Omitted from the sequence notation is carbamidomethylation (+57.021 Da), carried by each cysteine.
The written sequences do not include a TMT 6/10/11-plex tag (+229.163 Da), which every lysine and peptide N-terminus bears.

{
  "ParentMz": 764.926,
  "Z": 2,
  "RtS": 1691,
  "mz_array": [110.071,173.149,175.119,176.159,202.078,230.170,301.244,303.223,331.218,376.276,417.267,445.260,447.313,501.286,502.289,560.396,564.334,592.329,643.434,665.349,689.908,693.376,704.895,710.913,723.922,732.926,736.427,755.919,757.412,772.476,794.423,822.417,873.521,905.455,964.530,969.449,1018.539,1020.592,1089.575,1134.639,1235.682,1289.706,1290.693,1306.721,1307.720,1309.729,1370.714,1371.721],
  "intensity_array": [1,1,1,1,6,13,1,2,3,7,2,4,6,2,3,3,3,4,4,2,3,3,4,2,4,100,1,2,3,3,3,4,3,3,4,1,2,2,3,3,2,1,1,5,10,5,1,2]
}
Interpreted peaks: -
Top hit: no peptide assigned
Neutral mass: 1527.837 Da

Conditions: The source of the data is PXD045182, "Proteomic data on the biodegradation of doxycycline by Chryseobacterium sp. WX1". Sample from Chryseobacterium sp. P567. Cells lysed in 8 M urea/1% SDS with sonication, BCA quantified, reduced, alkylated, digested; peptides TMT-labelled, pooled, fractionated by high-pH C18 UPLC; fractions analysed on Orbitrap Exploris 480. Sample conditions: strain: WX1; material: cells; time: 24 h; medium: doxycycline degradation medium. The sample was digested using trypsin. Instrument used: Orbitrap Exploris 480. Fragmentation used: HCD.